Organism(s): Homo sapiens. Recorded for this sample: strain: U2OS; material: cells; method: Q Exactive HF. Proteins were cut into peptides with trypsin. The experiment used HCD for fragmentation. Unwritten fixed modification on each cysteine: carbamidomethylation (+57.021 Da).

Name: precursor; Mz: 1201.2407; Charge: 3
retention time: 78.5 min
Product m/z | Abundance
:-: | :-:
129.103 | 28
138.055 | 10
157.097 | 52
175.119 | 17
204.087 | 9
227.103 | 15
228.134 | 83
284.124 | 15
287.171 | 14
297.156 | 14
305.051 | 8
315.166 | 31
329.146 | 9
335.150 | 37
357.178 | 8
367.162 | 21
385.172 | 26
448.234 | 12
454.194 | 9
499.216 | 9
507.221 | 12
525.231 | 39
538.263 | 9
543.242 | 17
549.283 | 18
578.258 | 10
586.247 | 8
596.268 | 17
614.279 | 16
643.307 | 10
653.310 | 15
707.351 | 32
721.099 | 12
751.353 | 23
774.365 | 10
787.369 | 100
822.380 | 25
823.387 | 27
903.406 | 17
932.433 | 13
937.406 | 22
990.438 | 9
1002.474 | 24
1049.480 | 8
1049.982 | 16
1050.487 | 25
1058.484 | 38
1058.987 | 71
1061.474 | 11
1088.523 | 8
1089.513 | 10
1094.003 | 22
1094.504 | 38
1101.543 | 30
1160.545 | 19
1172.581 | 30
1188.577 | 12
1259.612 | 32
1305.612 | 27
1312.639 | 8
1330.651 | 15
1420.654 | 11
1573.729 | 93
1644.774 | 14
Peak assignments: y1 +R at 175.119, y2 +C at 335.150, y3 +I at 448.234, y4 +T at 549.283, y6 +SA at 707.351, y7 +D at 822.380, y8 +D at 937.406, y9 +L at 1050.487, y12 +PGT at 1305.612, y12++ at 653.310, y16 at 1573.729, y16++ at 787.369, y17 +A at 1644.774, y22++ at 1058.484, y23++ +A at 1094.003, b1 +[Carbamyl]-L at 157.097, b2 +A at 228.134, b3 +S at 315.166, b7 at 643.307, b12 at 1088.523, y11-NH3++ at 596.268, y22-H2O++ at 1049.480, b3-H2O at 297.156, b6-H2O at 538.263, a1 at 129.103, a3 at 287.171, int(PE) at 227.103, int(PEG) at 284.124, int(SPSG) at 329.146, int(TSAP) at 357.178, int(PEGT) at 385.172, int(PEGTSA) at 543.242, y22-H2O++ iso1 at 1049.982, y22++ iso1 at 1058.987, y23++ iso1 at 1094.504
Rank 1: [Carbamyl]-LASPSGSTSSGLEVVAPEGTSAPGGGPGTLDDSATICR (high)
Monoisotopic mass: 3600.6850 Da
Explained intensity: 68%
Protein match: Transcription intermediary factor 1-beta (TRIM28, Q13263)
Position in protein: 592-629